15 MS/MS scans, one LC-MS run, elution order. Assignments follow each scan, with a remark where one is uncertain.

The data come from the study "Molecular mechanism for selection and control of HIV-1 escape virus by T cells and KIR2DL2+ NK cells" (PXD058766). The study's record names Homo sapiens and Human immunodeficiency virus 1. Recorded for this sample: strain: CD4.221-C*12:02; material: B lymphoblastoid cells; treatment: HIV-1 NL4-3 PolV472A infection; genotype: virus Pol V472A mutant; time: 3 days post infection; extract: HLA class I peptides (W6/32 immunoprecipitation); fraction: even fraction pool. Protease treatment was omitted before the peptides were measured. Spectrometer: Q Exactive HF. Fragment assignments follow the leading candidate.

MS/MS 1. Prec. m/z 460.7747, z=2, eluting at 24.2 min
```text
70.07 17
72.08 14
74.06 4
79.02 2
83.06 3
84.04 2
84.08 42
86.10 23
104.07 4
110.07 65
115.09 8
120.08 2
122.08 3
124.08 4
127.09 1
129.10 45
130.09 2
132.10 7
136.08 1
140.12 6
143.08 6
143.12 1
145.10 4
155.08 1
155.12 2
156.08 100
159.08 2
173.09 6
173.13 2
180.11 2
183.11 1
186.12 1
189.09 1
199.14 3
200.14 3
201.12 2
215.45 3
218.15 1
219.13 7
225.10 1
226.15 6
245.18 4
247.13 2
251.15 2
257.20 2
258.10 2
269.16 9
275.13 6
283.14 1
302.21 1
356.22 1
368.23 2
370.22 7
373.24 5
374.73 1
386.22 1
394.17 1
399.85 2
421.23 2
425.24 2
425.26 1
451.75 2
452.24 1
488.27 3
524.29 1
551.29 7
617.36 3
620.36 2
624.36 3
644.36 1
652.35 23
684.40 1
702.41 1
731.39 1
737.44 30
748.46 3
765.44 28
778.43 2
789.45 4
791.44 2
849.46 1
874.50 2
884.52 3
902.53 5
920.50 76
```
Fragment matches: 132.10 is y1 | 219.13 is y2 | 421.23 is y4 | 620.36 is y6 | 748.46 is y7 | 374.73 is y7^2 | 425.26 is y8^2 | 173.09 is b2 | 702.41 is b7 | 789.45 is b8 | 201.12 is y2-18 | 155.08 is b2-18 | 684.40 is b7-18 | 386.22 is b8-18^2 | 145.10 is a2 | 74.06 is Imm-T | 84.08 is Imm-K-17 | 86.10 is Imm-L/I
Peptide: ATKKATTSL
Chance of being right: 90%
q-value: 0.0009
Stretches of unproven order: K4-A5

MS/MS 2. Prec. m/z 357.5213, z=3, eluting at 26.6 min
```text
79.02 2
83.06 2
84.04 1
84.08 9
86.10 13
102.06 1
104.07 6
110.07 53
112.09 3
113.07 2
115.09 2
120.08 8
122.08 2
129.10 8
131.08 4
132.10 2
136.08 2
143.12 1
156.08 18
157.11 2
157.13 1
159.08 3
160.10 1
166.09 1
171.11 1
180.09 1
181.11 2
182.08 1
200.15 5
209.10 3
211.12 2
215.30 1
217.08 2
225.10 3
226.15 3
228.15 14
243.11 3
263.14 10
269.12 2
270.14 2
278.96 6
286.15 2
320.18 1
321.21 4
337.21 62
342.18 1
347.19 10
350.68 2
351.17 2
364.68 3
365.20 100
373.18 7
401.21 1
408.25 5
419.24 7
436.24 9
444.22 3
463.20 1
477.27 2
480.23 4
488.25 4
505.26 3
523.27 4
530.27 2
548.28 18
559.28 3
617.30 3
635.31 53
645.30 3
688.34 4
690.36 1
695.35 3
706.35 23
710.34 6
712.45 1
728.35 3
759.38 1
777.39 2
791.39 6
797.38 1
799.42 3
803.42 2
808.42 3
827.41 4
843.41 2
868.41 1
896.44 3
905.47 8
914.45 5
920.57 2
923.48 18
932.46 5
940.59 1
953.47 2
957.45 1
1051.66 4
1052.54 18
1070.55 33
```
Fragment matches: 166.09 is y1 | 263.14 is y2 | 419.24 is y3 | 548.28 is y4 | 635.31 is y5 | 706.35 is y6 | 843.41 is y7 | 914.45 is y8 | 228.15 is b2 | 365.20 is b3 | 436.24 is b4 | 523.27 is b5 | 808.42 is b7 | 905.47 is b8 | 530.27 is y4-18 | 617.30 is y5-18 | 688.34 is y6-18 | 896.44 is y8-18 | 211.12 is b2-17 | 347.19 is b3-18 | 505.26 is b5-18 | 791.39 is b7-17 | 200.15 is a2 | 337.21 is a3 | 408.25 is a4 | 1070.55 is p | 131.08 is internal AS-28 | 159.08 is internal AS | 181.11 is internal AH-28 | 209.10 is internal AH | 217.08 is internal SE | 286.15 is internal ER | 373.18 is internal SER | 444.22 is internal ASER | 84.04 is Imm-E-18 | 102.06 is Imm-E | 110.07 is Imm-H | 112.09 is Imm-R-17 | 120.08 is Imm-F
Peptide: RAHASERPF
Chance of being right: 99%
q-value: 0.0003
Stretches of unproven order: none

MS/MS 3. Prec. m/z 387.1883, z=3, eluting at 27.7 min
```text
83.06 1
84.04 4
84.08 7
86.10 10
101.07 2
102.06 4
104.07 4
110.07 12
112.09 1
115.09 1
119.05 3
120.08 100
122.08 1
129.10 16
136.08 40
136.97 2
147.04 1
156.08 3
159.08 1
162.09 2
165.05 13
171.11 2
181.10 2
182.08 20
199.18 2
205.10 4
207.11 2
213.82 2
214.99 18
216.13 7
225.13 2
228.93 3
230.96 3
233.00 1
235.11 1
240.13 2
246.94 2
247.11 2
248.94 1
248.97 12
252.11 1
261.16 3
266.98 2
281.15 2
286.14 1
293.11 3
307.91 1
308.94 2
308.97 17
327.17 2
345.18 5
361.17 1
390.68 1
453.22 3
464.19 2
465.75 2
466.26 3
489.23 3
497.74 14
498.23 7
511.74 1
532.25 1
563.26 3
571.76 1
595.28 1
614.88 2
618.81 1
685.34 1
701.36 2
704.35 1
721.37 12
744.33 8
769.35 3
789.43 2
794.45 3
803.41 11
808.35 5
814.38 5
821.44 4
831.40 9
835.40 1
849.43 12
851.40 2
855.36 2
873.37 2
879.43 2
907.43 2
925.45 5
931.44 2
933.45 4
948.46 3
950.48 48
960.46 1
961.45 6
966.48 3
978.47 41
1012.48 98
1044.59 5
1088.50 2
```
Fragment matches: 182.08 is y1 | 595.28 is y4 | 769.35 is y6 | 925.45 is y7 | 1012.48 is y8 | 235.11 is b2 | 721.37 is b6 | 849.43 is b7 | 978.47 is b8 | 293.11 is y2-18 | 907.43 is y7-18 | 497.74 is y8-18^2 | 498.23 is y8-17^2 | 704.35 is b6-17 | 960.46 is b8-18 | 961.45 is b8-17 | 207.11 is a2 | 821.44 is a7 | 950.48 is a8 | 84.04 is Imm-E-18 | 101.07 is Imm-Q | 102.06 is Imm-E | 112.09 is Imm-R-17 | 120.08 is Imm-F | 136.08 is Imm-Y
Peptide: FSRSSRQEY
Chance of being right: 99%
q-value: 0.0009
Stretches of unproven order: none

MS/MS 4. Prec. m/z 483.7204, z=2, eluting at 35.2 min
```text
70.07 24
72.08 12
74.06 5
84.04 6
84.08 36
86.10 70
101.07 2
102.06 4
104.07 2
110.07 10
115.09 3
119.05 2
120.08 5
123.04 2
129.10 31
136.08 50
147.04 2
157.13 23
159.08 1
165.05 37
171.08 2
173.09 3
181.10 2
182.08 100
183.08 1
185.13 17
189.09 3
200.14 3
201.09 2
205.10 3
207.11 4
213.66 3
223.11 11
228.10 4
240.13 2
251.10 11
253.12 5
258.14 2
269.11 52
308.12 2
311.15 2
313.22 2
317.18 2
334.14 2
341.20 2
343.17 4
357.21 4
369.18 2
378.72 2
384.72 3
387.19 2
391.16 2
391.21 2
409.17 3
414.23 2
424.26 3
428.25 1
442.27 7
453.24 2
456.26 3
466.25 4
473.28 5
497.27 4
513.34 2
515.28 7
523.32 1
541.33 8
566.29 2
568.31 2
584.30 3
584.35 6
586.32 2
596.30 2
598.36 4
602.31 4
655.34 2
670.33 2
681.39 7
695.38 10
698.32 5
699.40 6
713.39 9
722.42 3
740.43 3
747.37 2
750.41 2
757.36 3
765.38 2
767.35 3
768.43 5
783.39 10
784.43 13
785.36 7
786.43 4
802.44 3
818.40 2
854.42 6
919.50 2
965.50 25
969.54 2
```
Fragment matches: 182.08 is y1 | 269.11 is y2 | 391.21 is b3 | 698.32 is b6 | 785.36 is b7 | 251.10 is y2-18 | 308.12 is y3-18 | 767.35 is b7-18 | 207.11 is a2 | 670.33 is a6 | 757.36 is a7 | 136.08 is Imm-Y
Peptide: YARYSGSY
Chance of being right: 80%
Other possibilities: something unlisted 20%
Likely co-fragmented peptide: LAKEVGTSY/2 at m/z 484.26, with 185.13 is b2 | 313.22 is b3 | 442.27 is b4 | 541.33 is b5 | 598.36 is b6 | 699.40 is b7 | 783.39 is y7 | 786.43 is b8 | 854.42 is y8

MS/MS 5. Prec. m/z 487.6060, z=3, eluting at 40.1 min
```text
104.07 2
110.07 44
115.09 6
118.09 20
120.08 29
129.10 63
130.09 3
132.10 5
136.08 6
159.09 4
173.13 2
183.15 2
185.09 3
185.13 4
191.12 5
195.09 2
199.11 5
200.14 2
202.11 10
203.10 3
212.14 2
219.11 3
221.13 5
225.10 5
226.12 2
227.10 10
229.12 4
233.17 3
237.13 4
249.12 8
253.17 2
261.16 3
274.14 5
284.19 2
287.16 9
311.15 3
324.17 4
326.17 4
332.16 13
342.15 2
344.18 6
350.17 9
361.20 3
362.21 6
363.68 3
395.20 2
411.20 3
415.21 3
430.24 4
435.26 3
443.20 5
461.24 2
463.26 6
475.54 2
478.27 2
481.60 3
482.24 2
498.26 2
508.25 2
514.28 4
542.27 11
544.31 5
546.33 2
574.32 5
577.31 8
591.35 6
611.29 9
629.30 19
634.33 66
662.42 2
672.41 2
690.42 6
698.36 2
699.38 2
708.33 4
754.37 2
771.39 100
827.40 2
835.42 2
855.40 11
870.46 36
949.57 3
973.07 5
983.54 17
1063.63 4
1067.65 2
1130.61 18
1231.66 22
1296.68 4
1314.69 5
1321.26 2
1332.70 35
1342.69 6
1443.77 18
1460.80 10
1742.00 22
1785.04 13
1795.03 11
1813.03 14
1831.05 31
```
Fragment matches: 274.14 is y3 | 430.24 is y4 | 577.31 is y5 | 634.33 is y6 | 771.39 is y7 | 870.46 is y8 | 983.54 is y9 | 1130.61 is y10 | 1231.66 is y11 | 1332.70 is y12 | 478.27 is b4 | 591.35 is b5 | 690.42 is b6 | 754.37 is y7-17 | 1314.69 is y12-18 | 212.14 is b2-18 | 461.24 is b4-17 | 574.32 is b5-17 | 672.41 is b6-18 | 662.42 is a6 | 481.60 is p-18^3 | 1460.80 is p | 185.09 is internal TT-18 | 195.09 is internal HG | 199.11 is internal PT | 203.10 is internal TT | 221.13 is internal TF-28 | 233.17 is internal FI-28 | 237.13 is internal VH | 249.12 is internal TF | 261.16 is internal FI | 332.16 is internal TTF-18 | 350.17 is internal TTF | 361.20 is internal GFR | 362.21 is internal TFI | 463.26 is internal TTFI | 498.26 is internal HGFR | 110.07 is Imm-H | 120.08 is Imm-F
Peptide: KTTFIVHGFRPTG
Chance of being right: 99%
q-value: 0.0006
Stretches of unproven order: P11-G13

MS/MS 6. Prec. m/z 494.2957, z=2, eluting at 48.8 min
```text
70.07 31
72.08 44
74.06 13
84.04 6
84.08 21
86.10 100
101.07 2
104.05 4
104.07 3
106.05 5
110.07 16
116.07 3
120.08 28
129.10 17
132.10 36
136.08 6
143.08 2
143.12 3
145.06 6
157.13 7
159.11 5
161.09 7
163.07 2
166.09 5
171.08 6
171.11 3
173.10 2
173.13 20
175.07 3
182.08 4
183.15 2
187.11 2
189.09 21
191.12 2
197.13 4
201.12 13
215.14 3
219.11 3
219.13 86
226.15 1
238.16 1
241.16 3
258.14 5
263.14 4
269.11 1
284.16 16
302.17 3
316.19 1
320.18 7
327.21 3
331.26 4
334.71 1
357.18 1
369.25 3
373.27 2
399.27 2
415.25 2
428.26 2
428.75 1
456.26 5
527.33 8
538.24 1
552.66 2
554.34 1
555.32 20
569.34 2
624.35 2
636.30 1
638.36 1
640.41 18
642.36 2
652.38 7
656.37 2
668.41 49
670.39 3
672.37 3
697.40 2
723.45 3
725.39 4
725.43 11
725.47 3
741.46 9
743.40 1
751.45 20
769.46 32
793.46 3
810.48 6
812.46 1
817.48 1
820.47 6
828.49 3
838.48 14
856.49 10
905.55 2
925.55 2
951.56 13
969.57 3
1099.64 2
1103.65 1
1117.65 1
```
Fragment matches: 132.10 is y1 | 219.13 is y2 | 320.18 is y3 | 817.48 is y7 | 171.11 is b2 | 327.21 is b3 | 456.26 is b4 | 555.32 is b5 | 668.41 is b6 | 334.71 is b6^2 | 769.46 is b7 | 856.49 is b8 | 428.75 is b8^2 | 201.12 is y2-18 | 302.17 is y3-18 | 415.25 is y4-18 | 751.45 is b7-18 | 838.48 is b8-18 | 143.12 is a2 | 428.26 is a4 | 527.33 is a5 | 640.41 is a6 | 741.46 is a7 | 828.49 is a8 | 161.09 is internal TS-28 | 171.08 is internal TS-18 | 189.09 is internal TS | 197.13 is internal LT-18 | 215.14 is internal LT | 72.08 is Imm-V | 74.06 is Imm-T | 84.04 is Imm-E-18 | 86.10 is Imm-L/I
Peptide: VAREVLTSL
Chance of being right: 99%
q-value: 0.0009
Stretches of unproven order: V1-A2

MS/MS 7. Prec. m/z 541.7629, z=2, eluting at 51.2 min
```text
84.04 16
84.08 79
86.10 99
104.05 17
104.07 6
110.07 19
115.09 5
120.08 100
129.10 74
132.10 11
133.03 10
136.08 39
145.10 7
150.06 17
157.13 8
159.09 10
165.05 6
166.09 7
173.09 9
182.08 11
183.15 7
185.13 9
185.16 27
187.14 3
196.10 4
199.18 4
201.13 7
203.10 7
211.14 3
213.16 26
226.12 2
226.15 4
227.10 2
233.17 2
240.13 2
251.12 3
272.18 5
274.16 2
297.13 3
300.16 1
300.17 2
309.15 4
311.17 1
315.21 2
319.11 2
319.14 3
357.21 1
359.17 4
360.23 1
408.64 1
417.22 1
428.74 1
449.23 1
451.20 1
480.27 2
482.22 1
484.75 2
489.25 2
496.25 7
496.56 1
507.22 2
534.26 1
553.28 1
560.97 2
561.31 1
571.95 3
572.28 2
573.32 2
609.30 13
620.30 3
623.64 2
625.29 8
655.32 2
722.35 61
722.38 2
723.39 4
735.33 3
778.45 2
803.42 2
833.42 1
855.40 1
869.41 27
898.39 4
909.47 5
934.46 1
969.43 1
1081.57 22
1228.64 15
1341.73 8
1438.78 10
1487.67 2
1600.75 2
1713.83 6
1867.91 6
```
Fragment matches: 182.08 is y1 | 319.14 is y2 | 507.22 is y4 | 620.30 is y5 | 735.33 is y6 | 898.39 is y7 | 969.43 is y8 | 185.13 is b2 | 157.13 is a2 | 86.10 is Imm-L/I | 110.07 is Imm-H | 136.08 is Imm-Y
Peptide: IAYDITSHY
Chance of being right: 99%
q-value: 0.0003
Stretches of unproven order: T6-S7

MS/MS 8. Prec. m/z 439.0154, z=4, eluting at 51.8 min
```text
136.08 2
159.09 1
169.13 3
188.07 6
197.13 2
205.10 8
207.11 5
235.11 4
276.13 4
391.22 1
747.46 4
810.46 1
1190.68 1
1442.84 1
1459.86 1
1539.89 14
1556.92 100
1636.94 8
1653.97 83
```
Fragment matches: 747.46 is y6 | 1190.68 is y9 | 1459.86 is y11 | 1556.92 is y12 | 1653.97 is y13 | 197.13 is b2 | 1442.84 is y11-17 | 1539.89 is y12-17 | 1636.94 is y13-17 | 169.13 is a2 | 810.46 is internal PLRWKE | 159.09 is Imm-W
Peptide: VPPLRWKEFVRRLG
Chance of being right: 90%
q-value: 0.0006
Stretches of unproven order: L4-R5, W6-E8, F9-G14

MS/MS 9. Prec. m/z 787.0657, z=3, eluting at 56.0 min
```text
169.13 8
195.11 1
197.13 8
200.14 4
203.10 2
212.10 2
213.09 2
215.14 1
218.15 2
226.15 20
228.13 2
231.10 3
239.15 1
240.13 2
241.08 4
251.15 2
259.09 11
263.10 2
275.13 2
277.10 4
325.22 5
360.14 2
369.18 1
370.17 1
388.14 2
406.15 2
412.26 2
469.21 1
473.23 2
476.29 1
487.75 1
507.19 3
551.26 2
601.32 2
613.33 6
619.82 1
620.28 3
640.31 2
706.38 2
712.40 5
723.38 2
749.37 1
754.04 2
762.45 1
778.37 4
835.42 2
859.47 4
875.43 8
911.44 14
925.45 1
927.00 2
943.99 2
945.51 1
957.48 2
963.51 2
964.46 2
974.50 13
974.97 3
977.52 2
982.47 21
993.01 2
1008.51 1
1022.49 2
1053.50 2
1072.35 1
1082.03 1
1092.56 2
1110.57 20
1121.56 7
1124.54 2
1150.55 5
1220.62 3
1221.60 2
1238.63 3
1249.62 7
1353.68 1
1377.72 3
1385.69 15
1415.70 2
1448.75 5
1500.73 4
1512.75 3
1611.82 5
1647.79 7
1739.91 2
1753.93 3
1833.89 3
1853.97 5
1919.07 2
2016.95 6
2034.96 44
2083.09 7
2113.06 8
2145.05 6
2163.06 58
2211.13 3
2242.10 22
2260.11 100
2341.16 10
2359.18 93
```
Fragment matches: 277.10 is y2 | 406.15 is y3 | 507.19 is y4 | 620.28 is y5 | 911.44 is y7 | 982.47 is y8 | 1110.57 is y9 | 1238.63 is y10 | 1385.69 is y11 | 1500.73 is y12 | 1647.79 is y13 | 1833.89 is y15 | 2034.96 is y17 | 2163.06 is y18 | 1082.03 is y18^2 | 2260.11 is y19 | 754.04 is y19^3 | 197.13 is b2 | 325.22 is b3 | 412.26 is b4 | 613.33 is b6 | 712.40 is b7 | 859.47 is b8 | 974.50 is b9 | 487.75 is b9^2 | 1121.56 is b10 | 1249.62 is b11 | 1377.72 is b12 | 1448.75 is b13 | 1611.82 is b14 | 1739.91 is b15 | 927.00 is b16^2 | 977.52 is b17^2 | 2083.09 is b18 | 259.09 is y2-18 | 388.14 is y3-18 | 964.46 is y8-18 | 1092.56 is y9-18 | 1220.62 is y10-18 | 1221.60 is y10-17 | 2016.95 is y17-18 | 2145.05 is y18-18 | 2242.10 is y19-18 | 169.13 is a2 | 2359.18 is p | 200.14 is internal KA | 203.10 is internal TE-28 | 213.09 is internal TE-18 | 215.14 is internal LT | 226.15 is internal PK | 231.10 is internal TE | 263.10 is internal FD | 360.14 is internal TEE | 473.23 is internal LTEE | 476.29 is internal AYKL
Peptide: VPKSNSVFDFQKAYKLTEEE
Chance of being right: 99%
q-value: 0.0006
Stretches of unproven order: none

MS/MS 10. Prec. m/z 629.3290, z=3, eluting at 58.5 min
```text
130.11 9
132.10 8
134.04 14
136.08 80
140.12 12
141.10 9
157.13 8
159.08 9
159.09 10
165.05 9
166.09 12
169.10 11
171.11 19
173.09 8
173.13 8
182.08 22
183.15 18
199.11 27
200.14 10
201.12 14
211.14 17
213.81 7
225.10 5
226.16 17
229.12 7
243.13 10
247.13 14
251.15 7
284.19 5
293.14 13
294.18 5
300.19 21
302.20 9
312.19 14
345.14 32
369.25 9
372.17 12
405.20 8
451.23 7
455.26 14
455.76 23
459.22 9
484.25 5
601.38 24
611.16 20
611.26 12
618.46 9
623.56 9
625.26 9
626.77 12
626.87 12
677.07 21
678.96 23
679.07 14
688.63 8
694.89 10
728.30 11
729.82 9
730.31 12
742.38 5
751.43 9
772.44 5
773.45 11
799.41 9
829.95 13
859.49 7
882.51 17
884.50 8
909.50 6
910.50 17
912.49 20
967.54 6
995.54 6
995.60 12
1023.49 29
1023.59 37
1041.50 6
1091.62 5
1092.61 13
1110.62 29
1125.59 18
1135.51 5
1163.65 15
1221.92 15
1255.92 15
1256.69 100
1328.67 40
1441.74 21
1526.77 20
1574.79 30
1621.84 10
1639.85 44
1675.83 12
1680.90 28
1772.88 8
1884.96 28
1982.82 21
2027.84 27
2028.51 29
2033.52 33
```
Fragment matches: 134.04 is y1 | 247.13 is y2 | 1135.51 is y9 | 1574.79 is y13 | 1675.83 is y14 | 1772.88 is y15 | 211.14 is b2 | 312.19 is b3 | 1639.85 is b14 | 229.12 is y2-18 | 294.18 is b3-18 | 1621.84 is b14-18 | 183.15 is a2 | 159.09 is Imm-W
Peptide: LPTPTIKWMKNEEALD
Chance of being right: 90%
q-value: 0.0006
Stretches of unproven order: P4-K7, W8-A14

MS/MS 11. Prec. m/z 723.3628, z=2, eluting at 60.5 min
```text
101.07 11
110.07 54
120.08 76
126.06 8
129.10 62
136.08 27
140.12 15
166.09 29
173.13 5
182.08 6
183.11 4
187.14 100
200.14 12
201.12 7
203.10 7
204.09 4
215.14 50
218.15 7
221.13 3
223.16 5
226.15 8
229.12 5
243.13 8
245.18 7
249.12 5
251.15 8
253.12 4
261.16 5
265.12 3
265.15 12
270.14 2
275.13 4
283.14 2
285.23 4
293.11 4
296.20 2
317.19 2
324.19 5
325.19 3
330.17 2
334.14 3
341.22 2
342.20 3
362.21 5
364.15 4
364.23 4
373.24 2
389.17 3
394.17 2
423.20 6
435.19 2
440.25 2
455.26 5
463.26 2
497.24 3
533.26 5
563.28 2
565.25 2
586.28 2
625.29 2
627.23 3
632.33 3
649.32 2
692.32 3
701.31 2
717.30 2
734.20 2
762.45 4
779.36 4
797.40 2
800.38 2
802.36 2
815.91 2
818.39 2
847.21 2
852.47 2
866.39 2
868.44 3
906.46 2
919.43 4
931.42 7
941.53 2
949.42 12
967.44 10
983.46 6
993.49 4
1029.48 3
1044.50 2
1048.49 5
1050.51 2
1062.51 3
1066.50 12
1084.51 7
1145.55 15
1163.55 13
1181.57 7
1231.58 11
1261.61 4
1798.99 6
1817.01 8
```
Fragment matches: 166.09 is y1 | 265.15 is y2 | 797.40 is y7 | 868.44 is y8 | 983.46 is y9 | 1084.51 is y10 | 1231.58 is y11 | 215.14 is b2 | 362.21 is b3 | 463.26 is b4 | 649.32 is b6 | 906.46 is b8 | 993.49 is b9 | 1181.57 is b11 | 1066.50 is y10-18 | 1062.51 is b10-18 | 1163.55 is b11-18 | 187.14 is a2 | 173.13 is internal TV-28 | 183.11 is internal TV-18 | 200.14 is internal AK | 201.12 is internal TV | 221.13 is internal FT-28 | 249.12 is internal FT | 364.15 is internal FTD | 435.19 is internal FTDA | 120.08 is Imm-F
Peptide: TIFTDAKESSTVF
Chance of being right: 99%
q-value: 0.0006
Stretches of unproven order: T1-I2, K7-E8, S10-T11

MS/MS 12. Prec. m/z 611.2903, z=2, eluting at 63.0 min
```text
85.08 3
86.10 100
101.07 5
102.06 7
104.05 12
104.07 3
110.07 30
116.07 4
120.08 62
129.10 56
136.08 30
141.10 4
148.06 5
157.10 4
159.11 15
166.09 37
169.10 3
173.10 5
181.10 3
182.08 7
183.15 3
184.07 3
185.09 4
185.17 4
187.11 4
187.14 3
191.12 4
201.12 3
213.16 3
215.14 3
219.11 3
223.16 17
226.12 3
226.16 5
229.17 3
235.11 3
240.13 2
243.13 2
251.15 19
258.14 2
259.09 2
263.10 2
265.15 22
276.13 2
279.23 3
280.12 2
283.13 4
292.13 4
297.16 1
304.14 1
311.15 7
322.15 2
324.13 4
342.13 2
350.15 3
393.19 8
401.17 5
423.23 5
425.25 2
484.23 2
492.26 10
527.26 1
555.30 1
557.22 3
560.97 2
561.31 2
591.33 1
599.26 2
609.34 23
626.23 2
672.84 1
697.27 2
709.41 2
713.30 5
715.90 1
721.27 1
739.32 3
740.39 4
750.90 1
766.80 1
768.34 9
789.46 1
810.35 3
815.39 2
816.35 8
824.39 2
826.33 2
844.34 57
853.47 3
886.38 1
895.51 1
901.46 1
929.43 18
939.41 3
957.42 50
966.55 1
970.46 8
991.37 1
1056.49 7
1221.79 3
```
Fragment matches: 166.09 is y1 | 265.15 is y2 | 219.11 is b2 | 484.23 is b5 | 599.26 is b6 | 713.30 is b8 | 844.34 is b9 | 957.42 is b10 | 1056.49 is b11 | 826.33 is b9-18 | 939.41 is b10-18 | 191.12 is a2 | 816.35 is a9 | 929.43 is a10 | 185.17 is internal IV-28 | 213.16 is internal IV | 86.10 is Imm-L/I | 104.05 is Imm-M | 110.07 is Imm-H | 120.08 is Imm-F
Peptide: FAAGHDGGMIVF
Chance of being right: 98%
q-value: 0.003
Stretches of unproven order: F1-A2, A3-H5

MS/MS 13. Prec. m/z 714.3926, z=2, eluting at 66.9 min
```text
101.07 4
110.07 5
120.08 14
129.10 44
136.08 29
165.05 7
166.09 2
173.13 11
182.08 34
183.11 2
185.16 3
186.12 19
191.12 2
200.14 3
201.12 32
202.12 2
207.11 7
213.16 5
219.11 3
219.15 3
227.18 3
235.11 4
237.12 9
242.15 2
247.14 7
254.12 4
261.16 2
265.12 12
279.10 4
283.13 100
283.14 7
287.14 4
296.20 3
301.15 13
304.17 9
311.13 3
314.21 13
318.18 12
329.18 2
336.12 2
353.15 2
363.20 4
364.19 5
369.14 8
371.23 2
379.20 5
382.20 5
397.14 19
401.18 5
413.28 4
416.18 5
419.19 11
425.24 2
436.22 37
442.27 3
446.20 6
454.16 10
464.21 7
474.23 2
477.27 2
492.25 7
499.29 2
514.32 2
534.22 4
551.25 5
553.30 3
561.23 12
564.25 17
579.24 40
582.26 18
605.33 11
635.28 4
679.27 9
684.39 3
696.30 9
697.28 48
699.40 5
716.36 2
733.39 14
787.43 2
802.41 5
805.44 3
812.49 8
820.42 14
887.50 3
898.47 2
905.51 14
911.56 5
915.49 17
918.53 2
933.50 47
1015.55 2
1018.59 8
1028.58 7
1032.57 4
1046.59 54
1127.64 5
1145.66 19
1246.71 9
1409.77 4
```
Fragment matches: 182.08 is y1 | 283.13 is y2 | 382.20 is y3 | 235.11 is b2 | 363.20 is b3 | 492.25 is b4 | 605.33 is b5 | 733.39 is b6 | 820.42 is b7 | 933.50 is b8 | 1046.59 is b9 | 1145.66 is b10 | 1246.71 is b11 | 265.12 is y2-18 | 364.19 is y3-18 | 477.27 is y4-18 | 805.44 is y7-18 | 918.53 is y8-18 | 474.23 is b4-18 | 716.36 is b6-17 | 802.41 is b7-18 | 915.49 is b8-18 | 1028.58 is b9-18 | 1127.64 is b10-18 | 207.11 is a2 | 905.51 is a8 | 1018.59 is a9 | 173.13 is internal SL-28 | 183.11 is internal SL-18 | 185.16 is internal LV-28 | 200.14 is internal AK | 201.12 is internal SL | 213.16 is internal LV | 227.18 is internal LL | 242.15 is internal LQ | 296.20 is internal SLL-18 | 314.21 is internal SLL | 329.18 is internal AKE | 371.23 is internal KEL | 413.28 is internal SLLV | 442.27 is internal AKEL | 499.29 is internal KELQ | 101.07 is Imm-Q | 136.08 is Imm-Y
Peptide: YAKELQSLLVTY
Chance of being right: 99%
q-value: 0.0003
Stretches of unproven order: Y1-A2

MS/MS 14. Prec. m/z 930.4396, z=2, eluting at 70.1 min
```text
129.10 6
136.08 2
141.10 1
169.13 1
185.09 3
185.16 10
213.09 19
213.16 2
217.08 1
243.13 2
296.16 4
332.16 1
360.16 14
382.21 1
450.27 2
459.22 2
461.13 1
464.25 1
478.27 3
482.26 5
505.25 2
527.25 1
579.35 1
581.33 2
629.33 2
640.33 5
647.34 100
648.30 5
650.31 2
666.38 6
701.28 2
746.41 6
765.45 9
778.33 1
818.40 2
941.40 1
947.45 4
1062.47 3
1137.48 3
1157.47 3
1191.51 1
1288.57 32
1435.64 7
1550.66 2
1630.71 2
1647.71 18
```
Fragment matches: 648.30 is y5 | 818.40 is y7 | 947.45 is y8 | 1062.47 is y9 | 1191.51 is y10 | 1288.57 is y11 | 1435.64 is y12 | 1550.66 is y13 | 1647.71 is y14 | 213.16 is b2 | 243.13 is y2-18 | 185.16 is a2 | 360.16 is internal PDF | 701.28 is internal PDFPED | 136.08 is Imm-Y
Peptide: VIPDFPEDEGIHYSEL
Chance of being right: 99%
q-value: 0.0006
Stretches of unproven order: V1-I2, G10-I11, H12-L16

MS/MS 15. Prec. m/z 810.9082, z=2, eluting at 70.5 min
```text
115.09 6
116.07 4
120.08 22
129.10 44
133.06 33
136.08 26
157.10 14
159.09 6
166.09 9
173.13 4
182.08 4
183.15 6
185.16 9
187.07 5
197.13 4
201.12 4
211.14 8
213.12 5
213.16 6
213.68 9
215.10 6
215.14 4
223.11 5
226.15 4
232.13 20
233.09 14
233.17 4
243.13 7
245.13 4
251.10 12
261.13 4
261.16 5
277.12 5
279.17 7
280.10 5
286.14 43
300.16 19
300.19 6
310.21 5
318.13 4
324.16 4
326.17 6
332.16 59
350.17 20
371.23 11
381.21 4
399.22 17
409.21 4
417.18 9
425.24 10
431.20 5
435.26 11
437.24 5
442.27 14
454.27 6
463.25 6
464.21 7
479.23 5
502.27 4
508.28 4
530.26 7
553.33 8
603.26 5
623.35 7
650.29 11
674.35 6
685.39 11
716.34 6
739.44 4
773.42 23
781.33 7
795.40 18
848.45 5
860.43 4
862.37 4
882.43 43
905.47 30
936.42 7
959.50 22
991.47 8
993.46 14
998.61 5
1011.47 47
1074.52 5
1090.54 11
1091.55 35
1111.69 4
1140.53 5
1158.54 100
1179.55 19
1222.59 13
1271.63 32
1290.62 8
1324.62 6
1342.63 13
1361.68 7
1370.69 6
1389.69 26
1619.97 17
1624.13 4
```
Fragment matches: 133.06 is y1 | 232.13 is y2 | 442.27 is y4 | 685.39 is y6 | 848.45 is y7 | 905.47 is y8 | 1091.55 is y9 | 1222.59 is y10 | 157.10 is b2 | 286.14 is b3 | 399.22 is b4 | 530.26 is b5 | 716.34 is b6 | 936.42 is b8 | 1179.55 is b10 | 1389.69 is b12 | 215.10 is y2-17 | 425.24 is y4-17 | 1074.52 is y9-17 | 381.21 is b4-18 | 129.10 is a2 | 371.23 is a4 | 502.27 is a5 | 1361.68 is a12 | 300.16 is internal GEI | 310.21 is internal PLV | 326.17 is internal DPL | 431.20 is internal GEIM | 454.27 is internal KDPL | 464.21 is internal GYKD | 136.08 is Imm-Y | 159.09 is Imm-W
Peptide: VGEIMWGYKDPLVN
Chance of being right: 99%
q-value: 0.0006
Stretches of unproven order: V1-G2, K9-D10, P11-L12